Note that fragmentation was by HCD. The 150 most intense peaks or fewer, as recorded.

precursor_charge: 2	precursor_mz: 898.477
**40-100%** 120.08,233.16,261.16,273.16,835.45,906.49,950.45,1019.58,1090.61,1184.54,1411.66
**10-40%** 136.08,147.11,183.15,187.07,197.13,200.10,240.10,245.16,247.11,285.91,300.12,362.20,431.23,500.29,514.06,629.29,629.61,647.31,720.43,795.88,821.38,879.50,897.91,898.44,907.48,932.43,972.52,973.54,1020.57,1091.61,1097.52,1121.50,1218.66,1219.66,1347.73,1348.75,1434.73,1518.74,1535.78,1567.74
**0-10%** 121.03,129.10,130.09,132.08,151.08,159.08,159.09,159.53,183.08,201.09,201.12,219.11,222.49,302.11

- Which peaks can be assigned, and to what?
  y1 at 147.11; y6 at 720.43; y7 at 835.45; y8 at 906.49; y9 at 1019.58; y10 at 1090.61; y11 at 1218.66; y12 at 1347.73; y13 at 1434.73; y14 at 1535.78; b2 at 261.16; b3 at 362.20; y1-H2O at 129.10; y1-NH3 at 130.09; b4-H2O at 431.23; b14-H2O at 1518.74; a2 at 233.16; int. AD-CO at 159.08; int. AE-H2O at 183.08; int. AD at 187.07; int. QA at 200.10; int. AE at 201.09; int. FA at 219.11; immonium F at 120.08; y10 iso1 at 1091.61; y11 iso1 at 1219.66

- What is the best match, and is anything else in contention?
  FLTSEQALADFAELIK
Confidence: 0.99

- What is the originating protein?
  Lysosomal Pro-X carboxypeptidase (PRCP, P42785), residues 144 to 159.

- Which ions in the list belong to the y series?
  y1, y6, y7, y8, y9, y10, y11, y12, y13 and y14.